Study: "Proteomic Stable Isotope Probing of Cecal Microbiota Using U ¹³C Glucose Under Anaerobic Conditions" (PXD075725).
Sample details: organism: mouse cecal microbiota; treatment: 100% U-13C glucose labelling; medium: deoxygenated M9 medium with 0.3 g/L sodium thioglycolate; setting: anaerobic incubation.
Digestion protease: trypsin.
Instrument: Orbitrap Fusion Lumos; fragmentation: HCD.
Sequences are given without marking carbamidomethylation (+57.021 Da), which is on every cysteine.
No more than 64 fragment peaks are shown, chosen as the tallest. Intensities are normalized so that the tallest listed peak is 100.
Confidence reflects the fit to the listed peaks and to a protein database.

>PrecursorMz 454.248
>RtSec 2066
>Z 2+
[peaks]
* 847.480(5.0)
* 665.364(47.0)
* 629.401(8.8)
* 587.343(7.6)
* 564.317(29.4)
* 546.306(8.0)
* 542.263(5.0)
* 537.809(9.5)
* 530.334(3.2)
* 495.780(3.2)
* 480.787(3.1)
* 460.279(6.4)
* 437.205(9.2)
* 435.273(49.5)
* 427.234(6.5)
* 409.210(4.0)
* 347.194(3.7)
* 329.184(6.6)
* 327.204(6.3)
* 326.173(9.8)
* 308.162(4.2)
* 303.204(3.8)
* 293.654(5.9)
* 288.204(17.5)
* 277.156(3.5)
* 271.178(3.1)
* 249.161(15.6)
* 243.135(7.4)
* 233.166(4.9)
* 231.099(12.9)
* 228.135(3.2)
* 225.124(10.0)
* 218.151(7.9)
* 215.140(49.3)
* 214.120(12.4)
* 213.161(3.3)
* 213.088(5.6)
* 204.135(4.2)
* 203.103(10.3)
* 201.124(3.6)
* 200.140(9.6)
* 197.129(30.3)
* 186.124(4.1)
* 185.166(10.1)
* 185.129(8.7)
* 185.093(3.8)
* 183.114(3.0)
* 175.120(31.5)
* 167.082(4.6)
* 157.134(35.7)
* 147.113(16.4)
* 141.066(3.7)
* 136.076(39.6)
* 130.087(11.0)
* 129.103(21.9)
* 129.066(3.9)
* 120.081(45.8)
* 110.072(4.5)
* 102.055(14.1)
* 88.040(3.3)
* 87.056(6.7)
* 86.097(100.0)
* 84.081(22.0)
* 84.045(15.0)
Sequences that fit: {"ELTEFIR": "toss-up, 50%", "ELTEFLR": "toss-up, 50%"}
I/L variants: identical fragment masses.
Precursor neutral mass: 906.481 Da
Annotation (best match):
y1 +R	175.120
y2 +I	288.204
y3 +F	435.273
y4 +E	564.317
y5 +T	665.364
b2 +EL	243.135
y2-NH3	271.178
y4-H2O	546.306
b2-H2O	225.124
b3-H2O	326.173
a1	102.055
a2	215.140
internal-TE-CO	203.103
internal-TE-H2O	213.088
internal-TE	231.099
Imm-E-H2O	84.045
Imm-L/I	86.097
Imm-F	120.081